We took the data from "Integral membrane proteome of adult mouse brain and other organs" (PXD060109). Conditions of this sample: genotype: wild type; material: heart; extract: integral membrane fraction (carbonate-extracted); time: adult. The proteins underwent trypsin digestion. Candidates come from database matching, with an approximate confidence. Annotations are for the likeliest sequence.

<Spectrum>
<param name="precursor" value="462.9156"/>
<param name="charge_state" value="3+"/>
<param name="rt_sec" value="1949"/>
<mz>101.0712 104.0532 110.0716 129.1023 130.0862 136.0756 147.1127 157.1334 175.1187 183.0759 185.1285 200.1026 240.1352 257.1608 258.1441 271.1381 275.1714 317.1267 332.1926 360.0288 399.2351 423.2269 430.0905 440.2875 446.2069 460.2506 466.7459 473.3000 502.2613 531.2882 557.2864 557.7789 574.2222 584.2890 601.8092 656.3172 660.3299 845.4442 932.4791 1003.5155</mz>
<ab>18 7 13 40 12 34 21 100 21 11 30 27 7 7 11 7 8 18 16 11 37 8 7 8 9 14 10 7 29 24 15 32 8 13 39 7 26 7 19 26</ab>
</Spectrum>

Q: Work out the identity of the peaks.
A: 175.1187 (y1 +R); 460.2506 (y4 +GVE); 531.2882 (y5 +A); 660.3299 (y6 +E); 845.4442 (y7 +K[+57.0215]); 423.2269 (y7++); 932.4791 (y8 +S); 466.7459 (y8++); 1003.5155 (y9 +A); 502.2613 (y9++); 601.8092 (y11++ +AQ); 185.1285 (b2 +AI); 557.2864 (y10-H2O++); 557.7789 (y10-NH3++); 157.1334 (a2); 200.1026 (int. AQ); 271.1381 (int. AQA); 101.0712 (immonium Q)

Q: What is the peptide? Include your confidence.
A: AIAQASK[+57.0215]EAGVER, 90%

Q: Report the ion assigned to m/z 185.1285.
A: The annotation at m/z 185.1285 is b2, which stands for the first 2 residues (AI), charge 1+.

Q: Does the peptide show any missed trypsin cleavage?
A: Zero missed sites.